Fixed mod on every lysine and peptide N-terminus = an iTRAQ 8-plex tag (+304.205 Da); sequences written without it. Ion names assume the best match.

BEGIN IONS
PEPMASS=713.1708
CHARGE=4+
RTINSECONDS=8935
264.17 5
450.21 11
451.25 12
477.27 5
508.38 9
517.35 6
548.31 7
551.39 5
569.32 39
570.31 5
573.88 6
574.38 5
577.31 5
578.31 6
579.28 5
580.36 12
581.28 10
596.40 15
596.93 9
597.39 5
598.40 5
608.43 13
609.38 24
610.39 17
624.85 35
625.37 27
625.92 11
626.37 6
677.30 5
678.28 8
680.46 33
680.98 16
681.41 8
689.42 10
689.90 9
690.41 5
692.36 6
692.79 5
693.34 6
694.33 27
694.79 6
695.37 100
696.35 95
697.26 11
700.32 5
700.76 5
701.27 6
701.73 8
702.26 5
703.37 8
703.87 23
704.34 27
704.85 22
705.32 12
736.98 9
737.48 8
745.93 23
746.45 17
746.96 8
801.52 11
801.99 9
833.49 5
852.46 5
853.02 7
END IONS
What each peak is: 451.25 = y1+ +K; 692.36 = y4+ +PGS; 596.40 = y8++; 624.85 = y9++ +G; 689.42 = y10++ +E; 745.93 = y11++ +I; 852.46 = y13++ +NV; 833.49 = b6+; 680.46 = b11++; 801.52 = b13++ +IE; 736.98 = b12++ or y11-H2O++
Best match: ASAISVTVLNVIEGPVFRPGSK - high, 90%
Modified residues: only the fixed ones
Chemical formula: C115[13C]14H217N33[15N]2O36
Calculated mass: 2848.6636 Da
Mass error: -3.3 ppm
Intensity explained: 18%
Cleavages seen: 8 of 21
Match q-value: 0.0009
Taxon: Homo sapiens
Neutral mass: 2848.654 Da

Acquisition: This sample is of Homo sapiens origin. The sample: material: brain frontal lobe extract; clinical group: non-dementia postmortem; extract: streptavidin affinity capture eluate with biotinylated somatostatin peptide baits; mixed baits: SST28, SST14, SST14Δ7–10 control. The enzyme used for digestion was trypsin. Instrument: Orbitrap Fusion ETD, CID. Expect fragment mass errors of up to 0.5 m/z.